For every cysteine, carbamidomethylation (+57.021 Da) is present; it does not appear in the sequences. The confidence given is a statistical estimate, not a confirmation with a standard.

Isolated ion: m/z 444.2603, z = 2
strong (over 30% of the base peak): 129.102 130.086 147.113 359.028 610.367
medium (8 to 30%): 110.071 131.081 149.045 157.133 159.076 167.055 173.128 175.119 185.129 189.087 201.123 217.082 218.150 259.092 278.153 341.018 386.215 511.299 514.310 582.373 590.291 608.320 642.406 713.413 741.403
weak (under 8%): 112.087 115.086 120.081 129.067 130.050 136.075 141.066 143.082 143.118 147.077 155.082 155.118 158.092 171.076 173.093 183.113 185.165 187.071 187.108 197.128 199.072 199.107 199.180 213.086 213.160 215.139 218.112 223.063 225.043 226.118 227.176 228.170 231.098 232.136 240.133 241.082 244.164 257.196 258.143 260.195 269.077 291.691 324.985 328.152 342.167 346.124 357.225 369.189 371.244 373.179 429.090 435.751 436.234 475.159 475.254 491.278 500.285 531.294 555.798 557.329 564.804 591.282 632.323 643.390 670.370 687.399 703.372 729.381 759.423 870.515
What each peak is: 147.113 y1 +K | 278.153 y2 +M | 531.294 y5 +PGV | 687.399 y6 +R | 201.123 b2 +TV | 357.225 b3 +R | 511.299 b5 +PG | 610.367 b6 +V | 741.403 b7 +M | 129.102 y1-H2O | 130.086 y1-NH3 | 670.370 y6-NH3 | 183.113 b2-H2O | 173.128 a2 | 582.373 a6 | 713.413 a7 | 435.751 prec-NH3 2+ | 112.087 immonium R-NH3
Peptide call: TVRPGVMK (probable)
Molecular formula: C38H70N12O10S
Cleavages seen: 5 of 7
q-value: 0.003
Neutral mass: 886.506 Da
Termini: one end was not made by the enzyme
Order not fixed by the main ion series: T1-V2, P4-G5

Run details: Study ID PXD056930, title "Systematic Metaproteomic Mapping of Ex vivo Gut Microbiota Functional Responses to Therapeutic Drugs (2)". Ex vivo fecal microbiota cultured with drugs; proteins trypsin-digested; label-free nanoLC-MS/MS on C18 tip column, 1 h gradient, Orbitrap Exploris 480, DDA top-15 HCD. Experimental condition: organism: human gut metagenome; material: feces (ex vivo cultured gut microbiota). Proteolytic enzyme: trypsin. Tandem mass spectra were obtained on Orbitrap Exploris 480 by means of HCD fragmentation.